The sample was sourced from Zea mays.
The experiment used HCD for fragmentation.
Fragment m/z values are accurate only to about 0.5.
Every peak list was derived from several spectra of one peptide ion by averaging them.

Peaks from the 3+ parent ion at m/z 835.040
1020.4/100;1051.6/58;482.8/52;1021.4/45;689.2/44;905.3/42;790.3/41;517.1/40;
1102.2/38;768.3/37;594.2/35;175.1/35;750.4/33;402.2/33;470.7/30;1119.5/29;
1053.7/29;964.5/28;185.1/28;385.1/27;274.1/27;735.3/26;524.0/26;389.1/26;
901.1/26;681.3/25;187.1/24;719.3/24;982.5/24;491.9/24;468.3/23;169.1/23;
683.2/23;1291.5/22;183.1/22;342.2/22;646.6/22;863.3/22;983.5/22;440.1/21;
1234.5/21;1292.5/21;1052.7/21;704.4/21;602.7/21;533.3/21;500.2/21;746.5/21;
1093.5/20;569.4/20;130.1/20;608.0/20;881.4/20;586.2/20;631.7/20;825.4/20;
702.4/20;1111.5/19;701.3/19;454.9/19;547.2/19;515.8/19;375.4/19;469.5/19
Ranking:
#1 HVELDSSLTETGDVDDTGDDQVR [almost certain, 99%]
Monoisotopic mass: 2502.0994 Da
Intensity explained: 49%
Bonds covered: 17 of 22
Matched peaks: 175.1 y1, 274.1 y2, 385.1 y3-NH3 or b7++, 402.2 y3, 491.9 b9++, 517.1 y4, 594.2 b5, 646.6 y12++, 681.3 b6, 689.2 y6, 768.3 b7, 790.3 y7, 863.3 b8-H2O, 881.4 b8, 905.3 y8, 964.5 b9-H2O, 982.5 b9, 1020.4 y9, 1021.4 y9 iso1, 1051.6 b20++, 1093.5 b10-H2O, 1111.5 b10, 1119.5 y10, 1234.5 y11, 1291.5 y12, 1292.5 y12 iso1